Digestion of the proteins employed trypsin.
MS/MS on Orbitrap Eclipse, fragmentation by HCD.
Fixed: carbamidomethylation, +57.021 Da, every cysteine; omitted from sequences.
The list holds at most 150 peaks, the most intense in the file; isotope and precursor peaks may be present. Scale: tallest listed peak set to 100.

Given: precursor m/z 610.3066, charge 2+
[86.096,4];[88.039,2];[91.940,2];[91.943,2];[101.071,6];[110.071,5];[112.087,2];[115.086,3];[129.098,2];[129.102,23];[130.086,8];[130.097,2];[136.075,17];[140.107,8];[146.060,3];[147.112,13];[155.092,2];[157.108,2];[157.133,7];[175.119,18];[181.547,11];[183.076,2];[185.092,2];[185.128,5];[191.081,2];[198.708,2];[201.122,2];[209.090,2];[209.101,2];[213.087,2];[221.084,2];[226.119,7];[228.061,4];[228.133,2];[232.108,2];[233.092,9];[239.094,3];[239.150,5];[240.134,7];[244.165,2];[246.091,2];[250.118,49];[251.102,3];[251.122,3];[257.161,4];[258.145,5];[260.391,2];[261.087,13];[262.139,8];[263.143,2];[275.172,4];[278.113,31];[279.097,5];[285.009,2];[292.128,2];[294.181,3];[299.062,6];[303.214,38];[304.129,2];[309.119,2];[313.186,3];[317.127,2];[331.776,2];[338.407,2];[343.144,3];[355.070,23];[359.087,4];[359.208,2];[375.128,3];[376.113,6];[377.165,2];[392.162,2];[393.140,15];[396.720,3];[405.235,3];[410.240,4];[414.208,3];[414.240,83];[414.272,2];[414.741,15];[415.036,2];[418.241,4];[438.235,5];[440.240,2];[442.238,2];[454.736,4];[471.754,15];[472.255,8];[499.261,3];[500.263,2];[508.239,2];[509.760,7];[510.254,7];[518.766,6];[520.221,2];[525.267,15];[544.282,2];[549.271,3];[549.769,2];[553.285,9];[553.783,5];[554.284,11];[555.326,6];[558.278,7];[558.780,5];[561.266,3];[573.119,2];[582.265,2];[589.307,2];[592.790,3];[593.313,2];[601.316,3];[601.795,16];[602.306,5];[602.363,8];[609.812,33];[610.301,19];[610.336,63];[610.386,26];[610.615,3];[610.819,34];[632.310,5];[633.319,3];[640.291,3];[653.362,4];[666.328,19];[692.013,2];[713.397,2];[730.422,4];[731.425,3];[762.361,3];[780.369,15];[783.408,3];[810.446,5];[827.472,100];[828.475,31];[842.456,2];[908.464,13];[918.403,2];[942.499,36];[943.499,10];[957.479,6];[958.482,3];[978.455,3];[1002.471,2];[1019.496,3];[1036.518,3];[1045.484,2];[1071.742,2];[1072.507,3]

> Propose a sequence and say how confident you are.
NYDPQK[+56.0262]DKR - high

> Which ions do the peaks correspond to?
y1+ at 175.12, y2+ at 303.21, y3+ at 418.24, y4+ at 602.36, y5+ at 730.42, y6+ at 827.47, y6++ at 414.24, y7+ at 942.50, y7++ at 471.75, y8++ at 553.29, b2+ at 278.11, b3+ at 393.14, b8+ at 1045.48, y1-H2O+ at 157.11, y5-NH3+ at 713.40, y6-NH3+ at 810.45, y6-H2O++ at 405.24, y8-H2O++ at 544.28, b2-NH3+ at 261.09, b3-H2O+ at 375.13, b3-NH3+ at 376.11, a2+ at 250.12, prec-NH3++ at 601.80, int. DP-CO at 185.09, int. DP at 213.09, int. PQ at 226.12, int. YD-CO at 251.10, int. YD at 279.10, int. QK[+56.0262] at 313.19, int. PQK[+56.0262] at 410.24, int. DPQK[+56.0262] at 525.27, int. PQK[+56.0262]DK at 653.36, imm D at 88.04, imm Q at 101.07, imm R-NH3 at 112.09, imm Y at 136.08, a2+ iso1 at 251.12, y6++ iso1 at 414.74, y7++ iso1 at 472.26, y8++ iso1 at 553.78, y5+ iso1 at 731.43, y6+ iso1 at 828.48, y7+ iso1 at 943.50

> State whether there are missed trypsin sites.
1 (after K8).

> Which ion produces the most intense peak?
Peak at m/z 827.472, assigned y6+: the last 6 residues (PQKDKR), charge 1+.